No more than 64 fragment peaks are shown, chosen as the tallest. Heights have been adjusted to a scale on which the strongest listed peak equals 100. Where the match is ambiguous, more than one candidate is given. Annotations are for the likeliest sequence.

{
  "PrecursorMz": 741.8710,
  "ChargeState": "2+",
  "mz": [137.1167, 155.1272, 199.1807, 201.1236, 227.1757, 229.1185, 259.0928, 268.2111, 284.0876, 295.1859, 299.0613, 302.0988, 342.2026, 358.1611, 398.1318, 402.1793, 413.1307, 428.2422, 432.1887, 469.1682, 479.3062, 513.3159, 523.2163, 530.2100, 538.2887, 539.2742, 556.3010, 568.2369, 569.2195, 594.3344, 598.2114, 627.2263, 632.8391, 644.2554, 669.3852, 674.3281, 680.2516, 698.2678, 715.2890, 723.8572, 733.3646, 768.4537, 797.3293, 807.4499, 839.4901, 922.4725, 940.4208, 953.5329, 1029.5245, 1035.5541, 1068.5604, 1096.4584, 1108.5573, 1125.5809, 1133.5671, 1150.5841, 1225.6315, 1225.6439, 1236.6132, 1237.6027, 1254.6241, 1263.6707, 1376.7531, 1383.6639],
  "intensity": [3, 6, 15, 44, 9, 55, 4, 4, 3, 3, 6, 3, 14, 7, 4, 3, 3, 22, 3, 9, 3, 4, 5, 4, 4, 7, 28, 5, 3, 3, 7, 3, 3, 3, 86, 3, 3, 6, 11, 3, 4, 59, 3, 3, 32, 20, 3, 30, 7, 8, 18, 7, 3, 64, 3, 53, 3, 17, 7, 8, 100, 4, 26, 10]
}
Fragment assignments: 137.1167 y1-H2O+, 155.1272 y1+, 201.1236 a2+, 229.1185 b2+, 259.0928 int(EE), 268.2111 y2+, 284.0876 int(EGD-H2O), 302.0988 int(EGD), 358.1611 b3+, 402.1793 int(LQC[+57.0215]), 428.2422 y3+, 530.2100 b5+, 538.2887 y4-H2O+, 539.2742 y4-NH3+, 556.3010 y4+, 627.2263 b6-NH3+, 644.2554 b6+, 669.3852 y5+, 698.2678 b7-NH3+, 715.2890 b7+, 733.3646 precursor-NH3++, 768.4537 y6+, 797.3293 b8-NH3+, 839.4901 y7+, 953.5329 y8+, 1068.5604 y9+, 1108.5573 y10-NH3+, 1125.5809 y10+, 1236.6132 y11-H2O+, 1237.6027 y11-NH3+, 1254.6241 y11+, 1383.6639 y12+
Best match: VEEGDNAVLQC[+57.0215]LK[+8.0142]
ID confidence: 99%
Matched intensity: 72%
Bond coverage: 12 of 12
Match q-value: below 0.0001
Protein: B-lymphocyte antigen CD19 (CD19, P15391)
Position in protein: 28-40
Organism: Homo sapiens
Measured neutral mass: 1481.727 Da
Order not fixed by the main ion series: none

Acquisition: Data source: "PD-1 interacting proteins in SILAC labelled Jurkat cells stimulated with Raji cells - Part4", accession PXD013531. Sample organism: Homo sapiens. Experimental condition: strain: Jurkat T cells with heavy-labelled Raji B cells; material: PD-1-OST affinity-purified complexes from cell lysate; extract: Strep-Tactin affinity purification. The protease here was trypsin. Recorded on Orbitrap Fusion Lumos. Multiply charged fragments may be listed at their singly charged m/z, since the data were charge-deconvoluted.